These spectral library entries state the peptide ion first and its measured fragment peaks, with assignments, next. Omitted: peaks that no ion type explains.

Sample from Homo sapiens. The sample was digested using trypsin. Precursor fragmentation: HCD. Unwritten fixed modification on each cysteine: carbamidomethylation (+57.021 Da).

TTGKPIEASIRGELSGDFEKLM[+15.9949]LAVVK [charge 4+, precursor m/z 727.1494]
1211.1578:5 "y22^2"
1154.6152:15 "y21^2"
1145.6041:3 "y21-18^2"
1122.6165:9 "y21-64^2"
1090.0887:4 "y20^2"
1059.0399:3 "b20^2"
1058.0876:4 "y20-64^2"
1050.5383:3 "b20-17^2"
1046.6239:4 "y9"
995.4995:13 "b19^2 isotope"
995.0002:9 "b19^2"
986.4868:6 "b19-17^2"
930.4770:6 "b18^2"
921.4721:3 "b18-18^2"
917.5825:9 "y8"
856.9430:16 "b17^2"
853.5855:6 "y8-64"
840.1226:29 "y23^3"
799.4279:3 "b16^2"
793.0693:6 "b22^3"
789.4894:14 "y7"
744.0606:3 "b21^3"
725.4888:9 "y7-64"
722.8954:4 "precursor-17^4"
711.3978:4 "precursor-64^4 isotope"
711.1470:7 "precursor-64^4"
676.4060:8 "y6"
612.4074:8 "y6-64"
597.3521:8 "y10^2"
565.3513:3 "y10-64^2"
529.3692:5 "y5"
459.2967:9 "y8^2"
416.2873:6 "y4"
411.2235:4 "int PIEA"
388.2177:6 "b4"
374.2113:3 "int LM[+15.9949]L"
370.2072:5 "b4-18"
345.2501:7 "y3"
340.1870:8 "int PIE"
332.1632:6 "int M[+15.9949]LA"
287.1715:11 "int TGK"
246.1811:23 "y2"
242.1131:7 "b3-18"
228.1704:4 "y2-18"
203.1025:10 "b2"
185.0923:6 "b2-18"
175.1076:14 "a2"
147.1128:30 "y1"
130.0861:30 "y1-17"
129.1022:100 "y1-18"
120.0807:9 "imm(F)"
How sure: 0.99

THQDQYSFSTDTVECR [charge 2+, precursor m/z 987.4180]
1736.7301:6 "y14 isotope"
1735.7229:4 "y14"
1718.7032:6 "y14-17"
1607.6694:8 "y13"
1492.6378:6 "y12"
1475.6160:6 "y12-17"
1474.6234:2 "y12-18"
1364.5800:12 "y11"
1201.5170:21 "y10"
1114.4846:12 "y9"
967.4153:16 "y8"
936.8870:2 "y15^2"
880.3806:6 "y7"
860.3620:2 "b7"
842.3398:2 "b7-18"
779.3372:5 "y6"
773.3204:5 "b6"
756.3019:2 "b6-17"
745.3286:3 "a6"
664.3082:35 "y5"
610.2579:9 "b5"
593.2329:2 "b5-17"
592.2485:2 "b5-18"
563.2613:4 "y4"
509.2082:2 "int HQDQ"
482.1998:13 "b4"
464.1915:9 "y3"
447.1623:3 "y3-17"
381.1503:5 "int HQD"
372.1527:7 "int QDQ"
367.1726:23 "b3"
350.1487:2 "b3-17"
349.1621:5 "b3-18"
335.1497:27 "y2"
318.1227:7 "y2-17"
266.1243:7 "int HQ"
244.0934:6 "int QD"
239.1140:100 "b2"
221.1034:10 "b2-18"
211.1194:8 "a2"
175.1192:14 "y1"
158.0928:5 "y1-17"
136.0758:4 "imm(Y)"
120.0815:3 "imm(F)"
112.0873:3 "imm(R-17)"
110.0718:29 "imm(H)"
101.0714:4 "imm(Q)"
How sure: 0.99

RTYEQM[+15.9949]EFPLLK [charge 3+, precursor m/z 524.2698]
893.4805:8 "y7"
746.4495:37 "y6"
728.4324:22 "y6-18"
678.3237:59 "b5"
661.2979:6 "b5-17"
617.4036:36 "y5"
550.2617:89 "b4"
522.2656:11 "a4"
502.9401:21 "precursor-64^3"
470.3332:100 "y4"
421.2199:43 "b3"
393.2232:20 "a3"
324.2287:29 "int PLL"
277.0853:7 "int M[+15.9949]E"
260.1968:45 "y2"
242.1860:5 "y2-18"
211.1445:33 "int PL"
187.1445:22 "y3^2"
183.1492:21 "int PL-28"
147.1131:34 "y1"
136.0762:22 "imm(Y)"
130.0868:24 "y1-17"
129.1025:51 "y1-18"
120.0810:54 "imm(F)"
How sure: 0.99